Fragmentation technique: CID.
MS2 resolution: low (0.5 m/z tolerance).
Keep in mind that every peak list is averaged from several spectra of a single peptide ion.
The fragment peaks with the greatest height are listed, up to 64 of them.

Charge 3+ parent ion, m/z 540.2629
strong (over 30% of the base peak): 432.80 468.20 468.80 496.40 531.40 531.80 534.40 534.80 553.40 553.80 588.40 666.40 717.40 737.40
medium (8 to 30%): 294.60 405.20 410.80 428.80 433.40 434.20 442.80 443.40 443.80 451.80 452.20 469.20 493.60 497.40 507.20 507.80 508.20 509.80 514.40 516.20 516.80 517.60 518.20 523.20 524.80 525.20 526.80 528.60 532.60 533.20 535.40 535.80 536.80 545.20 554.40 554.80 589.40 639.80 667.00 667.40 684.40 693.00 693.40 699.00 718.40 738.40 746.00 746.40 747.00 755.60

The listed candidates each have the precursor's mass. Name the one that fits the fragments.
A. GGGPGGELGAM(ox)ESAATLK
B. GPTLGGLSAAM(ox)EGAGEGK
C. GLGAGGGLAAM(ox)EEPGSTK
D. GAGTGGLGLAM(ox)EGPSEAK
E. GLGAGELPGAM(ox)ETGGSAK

D, namely GAGTGGLGLAM(ox)EGPSEAK. Ion types: b and y; matched: 4 for A, 3 for B, 1 for C, 14 for D and 1 for E.

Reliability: 99%
Assigned peaks: prec-H2O+++ 534.40, y11++ 553.40, y5+ 531.40, y8++ 432.80, y6+ 588.40, y9++ 468.20, y7+ 717.40, b11++ 451.80, y7+ isotope 718.40, y16++ 746.00, y6+ isotope 589.40, b9+ 684.40, y14++ 667.00, y10++ 524.80, b10+ 755.60